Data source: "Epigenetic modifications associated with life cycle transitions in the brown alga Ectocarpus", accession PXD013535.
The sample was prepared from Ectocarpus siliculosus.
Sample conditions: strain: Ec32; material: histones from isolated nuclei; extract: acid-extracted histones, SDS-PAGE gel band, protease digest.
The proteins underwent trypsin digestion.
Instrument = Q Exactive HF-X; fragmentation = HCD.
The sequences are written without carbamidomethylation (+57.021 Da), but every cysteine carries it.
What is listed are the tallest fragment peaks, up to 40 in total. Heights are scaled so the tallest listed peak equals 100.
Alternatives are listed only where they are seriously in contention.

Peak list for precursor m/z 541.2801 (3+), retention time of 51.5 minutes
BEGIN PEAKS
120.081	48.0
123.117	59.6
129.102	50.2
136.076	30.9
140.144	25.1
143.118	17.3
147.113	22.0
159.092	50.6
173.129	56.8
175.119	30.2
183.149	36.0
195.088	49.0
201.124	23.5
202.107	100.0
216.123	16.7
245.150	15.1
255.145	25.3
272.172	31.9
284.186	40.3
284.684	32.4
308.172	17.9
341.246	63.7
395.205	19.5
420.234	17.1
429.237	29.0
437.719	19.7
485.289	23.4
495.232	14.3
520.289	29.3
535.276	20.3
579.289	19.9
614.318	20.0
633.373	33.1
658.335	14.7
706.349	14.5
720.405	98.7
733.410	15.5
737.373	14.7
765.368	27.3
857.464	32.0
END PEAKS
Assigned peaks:
y1 +R 175.119
y2 +P 272.172
y4 +TF 520.289
y5 +L 633.373
y6 +S 720.405
y7 +H 857.464
y7^2+ 429.237
y10^2+ +PSW 614.318
b2 +HG 195.088
b3 +I 308.172
b4 +S 395.205
b6 +PS 579.289
b7 +W 765.368
b9^2+ +HS 495.232
y2-17 255.145
y7-18^2+ 420.234
a7 737.373
prec-18^3+ 535.276
internal IS-28 173.129
internal IS 201.124
Imm-F 120.081
Imm-W 159.092
Possible peptides:
1. HGISPSWHSLTFPR, probability 0.99
Modifications: none | Intensity explained: 54% | Bonds covered: 10 of 13 | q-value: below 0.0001 | Measured neutral mass: 1620.818 Da | Order not shown by the fragments: H1-G2, P5-S6, T11-F12